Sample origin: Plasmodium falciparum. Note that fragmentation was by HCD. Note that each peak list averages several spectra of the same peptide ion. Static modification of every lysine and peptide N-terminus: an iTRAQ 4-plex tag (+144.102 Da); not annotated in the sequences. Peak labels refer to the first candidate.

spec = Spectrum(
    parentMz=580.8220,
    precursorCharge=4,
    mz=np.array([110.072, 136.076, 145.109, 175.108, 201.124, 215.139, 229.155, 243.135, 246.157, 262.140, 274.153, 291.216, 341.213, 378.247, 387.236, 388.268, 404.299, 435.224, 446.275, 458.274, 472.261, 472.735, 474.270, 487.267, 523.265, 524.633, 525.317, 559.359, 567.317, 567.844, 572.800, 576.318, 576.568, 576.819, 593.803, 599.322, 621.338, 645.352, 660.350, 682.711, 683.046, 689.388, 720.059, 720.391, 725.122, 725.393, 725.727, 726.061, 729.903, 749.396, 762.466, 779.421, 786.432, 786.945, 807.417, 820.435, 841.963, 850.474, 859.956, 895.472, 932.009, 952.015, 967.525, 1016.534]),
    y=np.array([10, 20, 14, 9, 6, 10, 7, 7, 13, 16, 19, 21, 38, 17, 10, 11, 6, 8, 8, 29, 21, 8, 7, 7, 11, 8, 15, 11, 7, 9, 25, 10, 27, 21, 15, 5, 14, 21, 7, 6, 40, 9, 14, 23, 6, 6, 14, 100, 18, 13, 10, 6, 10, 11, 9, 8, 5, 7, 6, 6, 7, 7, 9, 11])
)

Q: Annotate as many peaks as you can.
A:
- immonium Y, 136.076
- tag ion, 145.109
- a1, 246.157
- b1, 274.153
- y1, 291.216
- y4++, 341.213
- y2, 378.247
- b2, 387.236
- b3, 458.274
- y6++, 472.261
- y10+++, 524.633
- y3, 525.317
- y11+++, 567.317
- b7++, 567.844
- precursor-H2O++++, 576.318
- precursor-NH3++++, 576.568
- precursor-NH3++++ isotope, 576.819
- y8++, 593.803
- b12+++, 599.322
- b4, 621.338
- y13+++, 645.352
- y14+++, 683.046
- b9++, 689.388
- y9++, 729.903
- b5, 749.396
- y5-NH3, 779.421
- b11++, 820.435
- y11-NH3++, 841.963
- y11++, 850.474
- y12++, 932.009
- y13++, 967.525

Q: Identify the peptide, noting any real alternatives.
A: ELAYQIKNEFDRFSK
ID confidence: firm

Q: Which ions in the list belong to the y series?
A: y1, y2, y3, y4, y6, y8, y9, y10, y11, y12, y13 and y14.

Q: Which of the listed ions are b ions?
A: b1, b2, b3, b4, b5, b7, b9, b11 and b12.

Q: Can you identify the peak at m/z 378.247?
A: The peak at m/z 378.247 is assigned to y2, which represents the last 2 residues (SK), charge 1+.